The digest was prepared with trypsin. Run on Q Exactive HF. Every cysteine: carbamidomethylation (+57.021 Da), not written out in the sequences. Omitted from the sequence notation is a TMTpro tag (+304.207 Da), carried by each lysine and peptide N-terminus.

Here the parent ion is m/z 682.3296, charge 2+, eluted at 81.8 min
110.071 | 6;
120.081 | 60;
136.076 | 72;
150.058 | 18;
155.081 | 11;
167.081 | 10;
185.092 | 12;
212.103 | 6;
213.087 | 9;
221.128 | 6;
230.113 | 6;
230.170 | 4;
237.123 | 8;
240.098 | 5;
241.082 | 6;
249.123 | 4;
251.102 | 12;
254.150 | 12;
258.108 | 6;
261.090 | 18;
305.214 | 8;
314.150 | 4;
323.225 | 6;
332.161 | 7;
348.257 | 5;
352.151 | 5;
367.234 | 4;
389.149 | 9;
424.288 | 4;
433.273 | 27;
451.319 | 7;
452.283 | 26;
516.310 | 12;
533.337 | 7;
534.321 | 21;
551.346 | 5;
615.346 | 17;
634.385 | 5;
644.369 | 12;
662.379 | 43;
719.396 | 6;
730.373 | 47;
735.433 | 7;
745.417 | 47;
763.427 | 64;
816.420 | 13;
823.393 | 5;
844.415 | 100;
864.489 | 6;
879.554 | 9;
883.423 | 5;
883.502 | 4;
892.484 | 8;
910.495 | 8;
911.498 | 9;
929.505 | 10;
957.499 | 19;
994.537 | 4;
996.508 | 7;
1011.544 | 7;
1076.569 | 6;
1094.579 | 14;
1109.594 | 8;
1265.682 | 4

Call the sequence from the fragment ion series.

The precursor at m/z 682.3296 with charge 2+ has a neutral mass of 1362.645 Da.

From the N-terminus, the b series, with one proton (1.007) as its origin:
b1 452.283: +451.276 = F with the terminal +304.21
b2 615.346: +163.063 = Y
b3 730.373: +115.027 = D
b4 844.415: +114.042 = N
b5 957.499: +113.084 = L/I
The whole peptide (MH+ - H2O) lies 388.14 above the last b ion, matching an unassigned stretch

Putting the steps together: FYDNL[388.14]. This is not a full sequence. Each L may be isoleucine.

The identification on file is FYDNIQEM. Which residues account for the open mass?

388.14: QEM, 388.142 by calculation
Whole peptide: calculated 1362.645 Da, measured 1362.645.

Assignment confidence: very high
Assigned peaks:
120.081 → Imm-F
136.076 → Imm-Y
150.058 → y1
230.113 → int QE-CO
240.098 → int QE-H2O
258.108 → int QE
261.090 → y2-H2O
305.214 → intact tag
389.149 → y3-H2O
424.288 → a1
452.283 → b1
615.346 → b2
730.373 → b3
816.420 → a4
844.415 → b4
929.505 → a5
957.499 → b5